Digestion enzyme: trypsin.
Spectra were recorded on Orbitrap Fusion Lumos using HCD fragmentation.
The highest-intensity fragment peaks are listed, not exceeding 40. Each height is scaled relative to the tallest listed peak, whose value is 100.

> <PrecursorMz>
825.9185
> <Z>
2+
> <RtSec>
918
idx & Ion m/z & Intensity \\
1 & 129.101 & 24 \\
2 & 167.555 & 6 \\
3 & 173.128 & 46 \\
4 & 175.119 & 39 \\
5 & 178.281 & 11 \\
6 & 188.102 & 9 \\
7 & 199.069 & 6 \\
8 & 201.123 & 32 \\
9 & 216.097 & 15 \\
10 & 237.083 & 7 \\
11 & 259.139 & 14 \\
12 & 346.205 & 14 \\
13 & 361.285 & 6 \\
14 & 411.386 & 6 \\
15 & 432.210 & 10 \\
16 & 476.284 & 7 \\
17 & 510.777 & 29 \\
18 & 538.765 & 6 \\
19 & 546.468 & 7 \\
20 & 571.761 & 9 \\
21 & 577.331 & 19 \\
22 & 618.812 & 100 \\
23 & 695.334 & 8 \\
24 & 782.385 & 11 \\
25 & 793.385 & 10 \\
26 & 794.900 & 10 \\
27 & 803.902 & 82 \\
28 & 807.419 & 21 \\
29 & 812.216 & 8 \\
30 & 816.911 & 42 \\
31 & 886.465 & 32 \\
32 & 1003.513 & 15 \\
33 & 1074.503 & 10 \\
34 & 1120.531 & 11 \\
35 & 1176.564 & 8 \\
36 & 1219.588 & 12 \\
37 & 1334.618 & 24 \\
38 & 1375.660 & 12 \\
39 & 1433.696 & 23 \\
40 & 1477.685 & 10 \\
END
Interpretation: TVVDSEGRTETTVTR 99%
Chemical formula: C66H115N21O28
Theoretical neutral mass: 1649.8220 Da
Matched intensity: 58%
Bond coverage: 8 of 14
Measured neutral mass: 1649.822 Da
Interpreted peaks: 175.119 (y1) | 476.284 (y4) | 577.331 (y5) | 807.419 (y7) | 510.777 (y9++) | 618.812 (y11++) | 201.123 (b2) | 1074.503 (b10) | 1375.660 (b13) | 259.139 (y2-NH3) | 1003.513 (y9-NH3) | 1219.588 (y11-NH3) | 1334.618 (y12-NH3) | 1433.696 (y13-NH3) | 173.128 (a2) | 816.911 (prec-H2O++)